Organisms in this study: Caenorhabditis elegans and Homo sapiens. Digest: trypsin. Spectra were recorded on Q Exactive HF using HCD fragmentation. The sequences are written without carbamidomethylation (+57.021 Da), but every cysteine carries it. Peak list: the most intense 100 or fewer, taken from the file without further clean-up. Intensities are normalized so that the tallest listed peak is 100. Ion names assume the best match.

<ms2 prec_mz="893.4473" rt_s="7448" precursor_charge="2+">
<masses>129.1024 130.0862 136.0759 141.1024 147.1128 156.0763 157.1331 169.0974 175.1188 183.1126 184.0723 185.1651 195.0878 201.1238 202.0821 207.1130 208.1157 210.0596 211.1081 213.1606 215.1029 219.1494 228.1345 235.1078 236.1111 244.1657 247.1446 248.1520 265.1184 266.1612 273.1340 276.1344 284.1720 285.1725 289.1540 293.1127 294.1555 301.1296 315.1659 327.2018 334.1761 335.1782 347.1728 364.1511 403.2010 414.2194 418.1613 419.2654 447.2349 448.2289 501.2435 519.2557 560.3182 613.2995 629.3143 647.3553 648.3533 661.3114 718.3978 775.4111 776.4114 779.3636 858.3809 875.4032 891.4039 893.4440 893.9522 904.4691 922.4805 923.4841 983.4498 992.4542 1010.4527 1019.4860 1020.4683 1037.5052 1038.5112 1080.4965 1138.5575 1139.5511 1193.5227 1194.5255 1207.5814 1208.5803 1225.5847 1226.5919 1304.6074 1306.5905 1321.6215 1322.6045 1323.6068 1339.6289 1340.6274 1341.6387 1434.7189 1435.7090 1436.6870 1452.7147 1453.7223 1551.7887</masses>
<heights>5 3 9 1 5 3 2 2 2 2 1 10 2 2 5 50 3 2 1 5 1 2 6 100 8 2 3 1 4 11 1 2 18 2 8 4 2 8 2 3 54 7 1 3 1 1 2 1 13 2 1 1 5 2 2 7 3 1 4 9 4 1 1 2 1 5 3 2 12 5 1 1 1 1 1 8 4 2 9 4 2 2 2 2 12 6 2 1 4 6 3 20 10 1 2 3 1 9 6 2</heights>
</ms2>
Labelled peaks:
129.1024  y1-H2O
130.0862  y1-NH3
136.0759  imm. Y
147.1128  y1
183.1126  int SL-H2O
184.0723  int NS-H2O
185.1651  int VI-CO
201.1238  int SL
202.0821  int NS
207.1130  a2
208.1157  a2 isotope
213.1606  int VI
219.1494  int FV-CO
228.1345  int IN
235.1078  b2
236.1111  b2 isotope
247.1446  int FV
266.1612  y2-H2O
273.1340  int YH-CO
276.1344  int FGA
284.1720  y2
285.1725  y2 isotope
301.1296  int YH
315.1659  int INS
327.2018  int VIN
334.1761  b3
335.1782  b3 isotope
364.1511  int TDF
447.2349  y3
501.2435  int SLYH
519.2557  y9²⁺
560.3182  y4
613.2995  y11²⁺
647.3553  y5
648.3533  y5 isotope
661.3114  y12-H2O²⁺
775.4111  y7
776.4114  y7 isotope
893.4440  precursor²⁺
893.9522  precursor²⁺ isotope
904.4691  y8-H2O
922.4805  y8
923.4841  y8 isotope
1019.4860  y9-H2O
1037.5052  y9
1038.5112  y9 isotope
1138.5575  y10
1139.5511  y10 isotope
1207.5814  y11-H2O
1208.5803  y11-H2O isotope
1225.5847  y11
1226.5919  y11 isotope
1452.7147  y13
1453.7223  y13 isotope
1551.7887  y14
Possible peptides:
  SFVINSTDFGASLYHK: 99%
PTMs: none | Molecular formula: C82H120N20O25 | Share of listed intensity explained: 79% | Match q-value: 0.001 | From protein: Probable voltage-dependent anion-selective channel (vdac-1, Q21752) | Neutral mass: 1784.880 Da